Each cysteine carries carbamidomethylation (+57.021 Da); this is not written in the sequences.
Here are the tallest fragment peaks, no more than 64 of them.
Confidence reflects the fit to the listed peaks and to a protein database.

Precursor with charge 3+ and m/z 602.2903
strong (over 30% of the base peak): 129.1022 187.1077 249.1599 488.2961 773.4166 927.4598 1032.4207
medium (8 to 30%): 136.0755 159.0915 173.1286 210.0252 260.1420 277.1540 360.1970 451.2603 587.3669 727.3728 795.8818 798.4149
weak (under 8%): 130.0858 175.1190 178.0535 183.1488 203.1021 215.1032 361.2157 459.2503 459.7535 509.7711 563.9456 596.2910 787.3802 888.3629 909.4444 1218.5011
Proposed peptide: DVADRDSESGWVKGQR (confidence 90%)
Elemental formula: C74H117N25O28 | Mass error: -0.5 ppm | Share of listed intensity explained: 35% | Cleavages seen: 8 of 15 | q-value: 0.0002
Annotation: 488.2961 = y4 | 1032.4207 = b10 | 187.1077 = a2 | 159.0915 = imm(W) | 795.8818 = y14²⁺ | 587.3669 = y5 | 360.1970 = y3 | 175.1190 = y1 | 215.1032 = b2 | 888.3629 = b8 | 1218.5011 = b11 | 563.9456 = y15³⁺ | 596.2910 = prec-H2O³⁺ | 787.3802 = y14-NH3²⁺ | 459.2503 = y8²⁺

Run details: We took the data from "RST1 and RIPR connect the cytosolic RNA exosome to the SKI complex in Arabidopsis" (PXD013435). Species: Arabidopsis thaliana. Cleaved with trypsin. Analysis was carried out on Q Exactive.